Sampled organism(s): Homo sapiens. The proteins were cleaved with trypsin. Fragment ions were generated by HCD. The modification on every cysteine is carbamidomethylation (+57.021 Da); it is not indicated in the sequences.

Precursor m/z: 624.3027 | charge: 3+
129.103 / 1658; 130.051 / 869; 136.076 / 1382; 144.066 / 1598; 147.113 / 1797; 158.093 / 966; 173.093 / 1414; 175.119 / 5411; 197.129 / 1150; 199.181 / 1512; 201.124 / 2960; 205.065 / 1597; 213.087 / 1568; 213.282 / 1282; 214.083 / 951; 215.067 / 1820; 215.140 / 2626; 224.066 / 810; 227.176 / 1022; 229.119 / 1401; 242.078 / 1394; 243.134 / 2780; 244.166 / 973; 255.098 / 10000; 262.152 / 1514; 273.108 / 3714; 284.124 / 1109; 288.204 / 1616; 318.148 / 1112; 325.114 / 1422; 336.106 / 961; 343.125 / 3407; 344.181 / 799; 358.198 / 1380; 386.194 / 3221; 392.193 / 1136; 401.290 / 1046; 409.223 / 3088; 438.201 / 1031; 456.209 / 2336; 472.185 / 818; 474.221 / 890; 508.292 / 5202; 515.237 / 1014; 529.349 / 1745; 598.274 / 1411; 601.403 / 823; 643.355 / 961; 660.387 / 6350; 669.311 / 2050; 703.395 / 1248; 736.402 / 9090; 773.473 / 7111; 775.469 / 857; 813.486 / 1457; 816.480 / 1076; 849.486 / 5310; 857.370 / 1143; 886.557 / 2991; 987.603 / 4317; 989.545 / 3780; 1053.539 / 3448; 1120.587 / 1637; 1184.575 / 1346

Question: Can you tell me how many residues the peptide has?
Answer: Number of residues: 16.

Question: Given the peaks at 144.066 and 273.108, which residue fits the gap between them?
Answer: Delta = 129.042; match: glutamate (E) (residue mass 129.043).

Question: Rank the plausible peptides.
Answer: [Acetyl]-TELETAMGM[Oxidation]IIDVFSR
Est. probability: 98%
Could also be: none close

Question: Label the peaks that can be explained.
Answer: y(1) at 175.119 | y(2) at 262.152 | y(3) at 409.223 | y(4) at 508.292 | y(6) at 736.402 | y(7) at 849.486 | y(9) at 1053.539 | y(10) at 1184.575 | b(1) at 144.066 | b(2) at 273.108 | b(3) at 386.194 | b(4) at 515.237 | y(1)-NH3 at 158.093 | y(3)-NH3 at 392.193 | y(9)-CH4SO at 989.545 | y(10)-CH4SO at 1120.587 | b(2)-H2O at 255.098 | b(5)-H2O at 598.274 | b(6)-H2O at 669.311 | b(8)-H2O at 857.370 | a(3) at 358.198 | TA internal at 173.093 | II-CO internal at 199.181 | ID-CO internal at 201.124 | GM[Oxidation] internal at 205.065 | EL-CO internal at 215.140 | II internal at 227.176 | ID internal at 229.119 | EL internal at 243.134 | GM[Oxidation]I internal at 318.148 | MGM[Oxidation] internal at 336.106 | LET internal at 344.181

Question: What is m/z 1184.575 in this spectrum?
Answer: Identity of m/z 1184.575: y(10) - the last 10 residues (MGMIIDVFSR), charge 1+.

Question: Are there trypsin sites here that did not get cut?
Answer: None present.